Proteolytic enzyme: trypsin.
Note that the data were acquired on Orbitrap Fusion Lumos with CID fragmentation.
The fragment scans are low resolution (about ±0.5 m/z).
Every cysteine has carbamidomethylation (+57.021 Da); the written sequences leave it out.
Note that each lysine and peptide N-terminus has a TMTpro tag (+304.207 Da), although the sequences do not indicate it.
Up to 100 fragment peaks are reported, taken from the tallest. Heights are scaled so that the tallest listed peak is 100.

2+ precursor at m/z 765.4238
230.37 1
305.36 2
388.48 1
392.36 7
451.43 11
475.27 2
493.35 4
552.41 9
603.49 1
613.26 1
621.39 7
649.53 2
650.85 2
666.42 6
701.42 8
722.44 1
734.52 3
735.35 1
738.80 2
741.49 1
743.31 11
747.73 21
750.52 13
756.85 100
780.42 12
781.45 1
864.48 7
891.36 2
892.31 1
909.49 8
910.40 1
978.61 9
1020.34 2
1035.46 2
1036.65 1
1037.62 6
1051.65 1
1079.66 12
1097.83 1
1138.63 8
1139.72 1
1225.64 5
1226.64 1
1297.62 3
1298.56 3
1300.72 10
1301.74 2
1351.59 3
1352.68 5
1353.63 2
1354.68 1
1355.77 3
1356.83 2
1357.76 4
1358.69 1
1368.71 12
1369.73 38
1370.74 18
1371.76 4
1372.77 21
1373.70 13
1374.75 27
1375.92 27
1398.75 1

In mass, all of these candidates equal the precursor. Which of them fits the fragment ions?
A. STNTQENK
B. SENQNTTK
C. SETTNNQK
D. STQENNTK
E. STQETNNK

The answer is STQENNTK, option D. Matched b and y ions per candidate: 6 for A, 6 for B, 4 for C, 14 for D and 10 for E.

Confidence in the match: 99%
Assignments:
| m/z | ion |
|---|---|
| 756.85 | parent-H2O++ |
| 750.52 | b4 |
| 780.42 | y4 |
| 1079.66 | b7 |
| 451.43 | y1 |
| 978.61 | b6 |
| 552.41 | y2 |
| 909.49 | y5 |
| 1138.63 | y7 |
| 864.48 | b5 |
| 392.36 | b1 |
| 621.39 | b3 |
| 666.42 | y3 |
| 1037.62 | y6 |
| 493.35 | b2 |
| 649.53 | y3-NH3 |
| 910.40 | y5 isotope |
| 1139.72 | y7 isotope |
| 781.45 | y4 isotope |